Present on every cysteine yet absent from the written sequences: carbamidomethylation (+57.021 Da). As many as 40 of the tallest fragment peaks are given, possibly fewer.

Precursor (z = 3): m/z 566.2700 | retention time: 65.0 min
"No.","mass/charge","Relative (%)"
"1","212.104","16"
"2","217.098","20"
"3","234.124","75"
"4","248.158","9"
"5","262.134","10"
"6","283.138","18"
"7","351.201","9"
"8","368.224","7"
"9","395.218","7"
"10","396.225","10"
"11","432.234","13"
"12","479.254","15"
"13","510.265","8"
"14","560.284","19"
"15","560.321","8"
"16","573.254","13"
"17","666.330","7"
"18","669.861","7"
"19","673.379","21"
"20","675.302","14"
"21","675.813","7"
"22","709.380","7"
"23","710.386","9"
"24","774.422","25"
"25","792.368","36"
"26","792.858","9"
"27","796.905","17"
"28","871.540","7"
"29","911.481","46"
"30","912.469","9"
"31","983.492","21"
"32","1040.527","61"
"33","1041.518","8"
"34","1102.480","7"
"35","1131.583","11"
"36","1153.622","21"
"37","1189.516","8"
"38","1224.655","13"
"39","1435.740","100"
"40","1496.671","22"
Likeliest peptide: LSFGDGHSWTVDFTK
Estimated confidence: fairly confident, 90%
Formula: C78H109N19O24 | Monoisotopic mass: 1695.7893 Da | Precursor error: -0.7 ppm | Share of listed intensity explained: 15% | Backbone bonds with an ion: 6 of 14
Peak identities:
m/z 248.158: y2
m/z 510.265: y4
m/z 675.302: y12^2
m/z 792.368: y14^2
m/z 983.492: y8
m/z 1496.671: y13

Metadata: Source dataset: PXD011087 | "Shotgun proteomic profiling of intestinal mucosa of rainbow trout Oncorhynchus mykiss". Sample organism: Oncorhynchus mykiss. Proteolysis was carried out with trypsin. Spectrometer: TripleTOF 5600.